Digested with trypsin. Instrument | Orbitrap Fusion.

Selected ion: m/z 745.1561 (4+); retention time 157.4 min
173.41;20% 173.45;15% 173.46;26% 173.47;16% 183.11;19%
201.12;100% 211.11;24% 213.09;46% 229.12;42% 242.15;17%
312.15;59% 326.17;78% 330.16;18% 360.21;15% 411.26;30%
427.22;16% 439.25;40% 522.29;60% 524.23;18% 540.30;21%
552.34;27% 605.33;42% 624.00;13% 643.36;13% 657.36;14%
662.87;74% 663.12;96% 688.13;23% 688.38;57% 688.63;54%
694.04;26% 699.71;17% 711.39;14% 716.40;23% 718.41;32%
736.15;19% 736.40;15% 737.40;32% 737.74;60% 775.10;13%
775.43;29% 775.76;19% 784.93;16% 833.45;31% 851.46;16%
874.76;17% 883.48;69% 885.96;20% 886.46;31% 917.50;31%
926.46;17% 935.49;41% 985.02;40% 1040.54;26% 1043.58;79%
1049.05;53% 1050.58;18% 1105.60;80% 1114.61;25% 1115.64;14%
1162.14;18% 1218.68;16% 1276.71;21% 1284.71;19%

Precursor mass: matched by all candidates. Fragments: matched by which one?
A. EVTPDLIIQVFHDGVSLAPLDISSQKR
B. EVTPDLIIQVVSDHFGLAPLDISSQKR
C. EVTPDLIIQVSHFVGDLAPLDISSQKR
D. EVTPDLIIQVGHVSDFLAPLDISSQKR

Chosen: B (EVTPDLIIQVVSDHFGLAPLDISSQKR).

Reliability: confident
Matched peaks: [(201.12, "a2"), (663.12, "y24++++ isotope"), (1105.60, "y20++"), (1043.58, "y9"), (326.17, "internal PDL"), (662.87, "y24++++"), (883.48, "y24+++"), (522.29, "y9++"), (737.74, "y20+++ isotope"), (312.15, "b3-H2O"), (688.38, "y25++++ isotope"), (688.63, "y25++++ 2nd isotope"), (1049.05, "y19++"), (213.09, "internal PD"), (229.12, "b2"), (605.33, "y5"), (935.49, "y17++"), (439.25, "internal PDLI"), (985.02, "y18++"), (737.40, "y20+++"), (718.41, "y6"), (886.46, "y16++ isotope"), (833.45, "y7"), (775.43, "y21+++ isotope"), (552.34, "internal PDLII"), (1040.54, "y19-NH3++"), (1114.61, "y10"), (211.11, "b2-H2O"), (716.40, "y13++"), (688.13, "y25++++"), (1276.71, "b12-H2O"), (885.96, "y16++"), (1284.71, "y12"), (1162.14, "y21++"), (330.16, "b3"), (524.23, "b5-H2O"), (242.15, "internal IQ"), (699.71, "y19+++"), (784.93, "y14++"), (1218.68, "y22++"), (427.22, "b4"), (775.10, "y21+++"), (624.00, "y17+++")]